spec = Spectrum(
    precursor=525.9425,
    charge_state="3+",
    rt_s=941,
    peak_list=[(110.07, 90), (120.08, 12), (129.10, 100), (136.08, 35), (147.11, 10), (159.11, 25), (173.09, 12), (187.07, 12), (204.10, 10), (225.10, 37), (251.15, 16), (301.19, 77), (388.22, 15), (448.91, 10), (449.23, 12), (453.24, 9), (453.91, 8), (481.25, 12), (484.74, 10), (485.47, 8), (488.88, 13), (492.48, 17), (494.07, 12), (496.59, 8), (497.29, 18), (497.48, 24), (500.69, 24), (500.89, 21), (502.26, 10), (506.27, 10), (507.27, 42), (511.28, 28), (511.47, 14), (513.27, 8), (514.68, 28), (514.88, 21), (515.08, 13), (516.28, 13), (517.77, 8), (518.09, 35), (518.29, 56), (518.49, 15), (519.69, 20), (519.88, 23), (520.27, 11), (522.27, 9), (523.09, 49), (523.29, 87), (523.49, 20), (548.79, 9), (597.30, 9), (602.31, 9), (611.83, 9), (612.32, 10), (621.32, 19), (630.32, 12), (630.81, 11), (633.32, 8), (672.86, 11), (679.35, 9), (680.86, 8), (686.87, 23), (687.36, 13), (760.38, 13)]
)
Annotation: y2 +NA at 204.10 | y10^2+ at 611.83 | y11^3+ +H at 453.91 | b6 at 760.38 | b7^2+ +H at 449.23 | b8^2+ +A at 484.74 | b9^2+ +K at 548.79 | b10^2+ +Y at 630.32 | b11^2+ +L at 686.87 | y2-NH3 at 187.07 | b10-H2O^2+ at 621.32 | precursor-NH3^3+ at 520.27 | H immonium at 110.07 | Y immonium at 136.08
Rank 1: TDHIRHHAKYLNA
Probability: 99%
PTMs: none
Elemental formula: C69H106N24O19
Calculated mass: 1574.8066 Da
Precursor error: -0.6 ppm
Explained intensity: 20%
Bond coverage: 8 of 12
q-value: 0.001
From protein: S-formylglutathione hydrolase (ESD, P10768)
Protein positions: 270-282
Protein's organism: Homo sapiens
Measured neutral mass: 1574.806 Da
Order not fixed by the main ion series: T1-D2, I4-H6, N12-A13

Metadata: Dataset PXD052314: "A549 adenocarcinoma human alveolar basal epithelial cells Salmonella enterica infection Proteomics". Species listed for the study: Escherichia coli and Homo sapiens. No protease was added before measurement. Fragmentation by HCD; spectra measured on Orbitrap Exploris 480.